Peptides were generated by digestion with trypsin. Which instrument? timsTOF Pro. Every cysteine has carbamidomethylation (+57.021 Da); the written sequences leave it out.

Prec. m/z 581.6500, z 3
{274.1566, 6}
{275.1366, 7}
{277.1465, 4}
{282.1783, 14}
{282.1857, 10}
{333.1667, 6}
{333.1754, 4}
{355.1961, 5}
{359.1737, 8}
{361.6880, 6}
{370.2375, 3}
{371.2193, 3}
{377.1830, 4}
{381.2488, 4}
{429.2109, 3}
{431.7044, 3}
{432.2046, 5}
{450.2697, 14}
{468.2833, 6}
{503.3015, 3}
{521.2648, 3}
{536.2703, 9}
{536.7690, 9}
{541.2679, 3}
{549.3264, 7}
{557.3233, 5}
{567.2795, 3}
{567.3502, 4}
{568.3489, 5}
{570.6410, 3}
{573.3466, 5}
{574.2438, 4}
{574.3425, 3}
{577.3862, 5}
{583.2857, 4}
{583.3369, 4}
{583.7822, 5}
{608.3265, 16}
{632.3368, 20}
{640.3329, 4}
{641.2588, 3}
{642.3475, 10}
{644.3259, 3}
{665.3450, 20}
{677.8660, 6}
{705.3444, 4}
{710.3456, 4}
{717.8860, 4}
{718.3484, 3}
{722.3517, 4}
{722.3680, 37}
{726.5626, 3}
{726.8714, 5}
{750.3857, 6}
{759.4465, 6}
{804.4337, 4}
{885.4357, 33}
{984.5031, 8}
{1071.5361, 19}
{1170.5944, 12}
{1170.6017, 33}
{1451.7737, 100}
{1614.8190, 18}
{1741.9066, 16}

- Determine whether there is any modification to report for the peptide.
  No, none.

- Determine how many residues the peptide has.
  It contains 16 residues.

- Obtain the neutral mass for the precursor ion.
  Computed: 1741.928 Da. Method: (m/z − 1.00728) × 3.

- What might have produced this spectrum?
  KYPAIVSVYGGPHAQR
Assignment confidence: 0.99
Runners-up: none

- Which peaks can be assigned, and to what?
  - y5, 608.3265
- y6, 665.3450
- y6²⁺, 333.1754
- y7, 722.3680
- y7²⁺, 361.6880
- y8, 885.4357
- y9, 984.5031
- y10, 1071.5361
- y10²⁺, 536.2703
- y11, 1170.6017
- y12²⁺, 642.3475
- y13²⁺, 677.8660
- y14, 1451.7737
- b5, 573.3466
- b7, 759.4465
- y7-NH3, 705.3444
- y14-NH3²⁺, 717.8860
- b2-H2O, 274.1566
- b2-NH3, 275.1366
- b7-H2O²⁺, 371.2193
- internal VYGG, 377.1830
- internal PAIV, 381.2488
- internal PAIVS, 468.2833
- internal PAIVSV, 567.3502
- y10²⁺ isotope, 536.7690